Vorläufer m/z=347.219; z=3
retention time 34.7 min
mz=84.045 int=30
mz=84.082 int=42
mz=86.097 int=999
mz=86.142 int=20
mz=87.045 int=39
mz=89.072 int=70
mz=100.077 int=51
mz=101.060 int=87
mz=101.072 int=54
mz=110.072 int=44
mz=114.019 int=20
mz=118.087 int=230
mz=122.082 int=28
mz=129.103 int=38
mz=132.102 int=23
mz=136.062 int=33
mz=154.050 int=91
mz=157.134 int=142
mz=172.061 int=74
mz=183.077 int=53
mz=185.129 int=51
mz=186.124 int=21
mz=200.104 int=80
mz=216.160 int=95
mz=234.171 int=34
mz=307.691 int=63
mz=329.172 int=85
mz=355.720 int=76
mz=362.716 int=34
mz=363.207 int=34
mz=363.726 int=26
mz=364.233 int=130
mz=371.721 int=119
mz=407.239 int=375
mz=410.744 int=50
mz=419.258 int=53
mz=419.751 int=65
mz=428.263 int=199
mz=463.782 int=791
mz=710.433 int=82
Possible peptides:
#1 LAQPVRRSL (confidence 98%)
Modified residues: none; Chemical formula: C45H82N16O12; Explained intensity: 60%; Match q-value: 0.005; Observed mass: 1038.635 Da; Residues whose order the peaks leave open: P4-S8
Peak identities: 132.102: y1 +L, 364.233: y6^2, 428.263: y7^2 +Q, 463.782: y8^2 +A, 185.129: b2 +LA, 710.433: y6-NH3, 355.720: y6-NH3^2, 419.258: y7-H2O^2, 419.751: y7-NH3^2, 157.134: a2, 200.104: AQ internal, 84.045: imm(Q-NH3), 86.097: imm(L/I), 101.072: imm(Q)

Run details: In terms of species, the sample is from Homo sapiens. Sample details: strain: HAP1; material: cultured cells; extract: HLA class I immunopeptides (W6/32 immunoprecipitation). Undigested sample; no protease applied. MS/MS on Q Exactive HF, fragmentation by HCD.